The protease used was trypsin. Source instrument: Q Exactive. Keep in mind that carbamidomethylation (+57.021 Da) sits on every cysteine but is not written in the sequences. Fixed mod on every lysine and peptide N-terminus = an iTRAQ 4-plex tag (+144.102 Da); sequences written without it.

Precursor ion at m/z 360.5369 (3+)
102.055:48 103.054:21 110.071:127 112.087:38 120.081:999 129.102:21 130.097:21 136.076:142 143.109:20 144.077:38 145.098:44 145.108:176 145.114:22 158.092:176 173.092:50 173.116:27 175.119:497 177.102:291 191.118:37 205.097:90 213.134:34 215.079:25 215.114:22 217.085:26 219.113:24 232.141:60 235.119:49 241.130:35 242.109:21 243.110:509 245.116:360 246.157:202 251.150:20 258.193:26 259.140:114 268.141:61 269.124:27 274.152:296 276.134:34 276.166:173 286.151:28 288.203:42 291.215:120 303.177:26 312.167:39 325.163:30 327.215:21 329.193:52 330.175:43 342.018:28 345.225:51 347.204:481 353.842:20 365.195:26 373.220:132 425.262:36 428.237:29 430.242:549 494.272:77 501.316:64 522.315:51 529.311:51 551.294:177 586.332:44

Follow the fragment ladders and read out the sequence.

With m/z 360.5369 and charge 3+, the precursor has a neutral mass of 1078.589 Da.

y series, C-terminal residue first, counted from water plus a proton (19.018):
y1 175.119: +156.101 = R
y2 276.166: +101.047 = T
y3 347.204: +71.038 = A
y4 494.272: +147.068 = F
y5 551.294: +57.022 = G
MH+ minus the last y ion: 528.30 = a stretch of undetermined residues

The b series is read from the N-terminus and starts from a proton (1.007):
b1 274.152: +273.145 = E with the terminal +144.10
b2 373.220: +99.068 = V
b3 430.242: +57.022 = G
b4 529.311: +99.069 = V
b5 586.332: +57.021 = G

The sequence assigned to this spectrum is EVGVGFATR, and its computed mass is 1078.589 Da.

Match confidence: confident, 99%
Ion assignments: 102.055 is imm. E; 112.087 is imm. R-NH3; 120.081 is imm. F; 145.098 is internal AT-CO; 145.108 is whole tag; 158.092 is y1-NH3; 173.092 is internal AT; 175.119 is y1; 177.102 is internal GF-CO; 191.118 is internal FA-CO; 205.097 is internal GF; 219.113 is internal FA; 246.157 is a1; 259.140 is y2-NH3; 274.152 is b1; 276.134 is internal GFA; 276.166 is y2; 329.193 is y3-H2O; 330.175 is y3-NH3; 345.225 is a2; 347.204 is y3; 373.220 is b2; 430.242 is b3; 494.272 is y4; 501.316 is a4; 529.311 is b4; 551.294 is y5; 586.332 is b5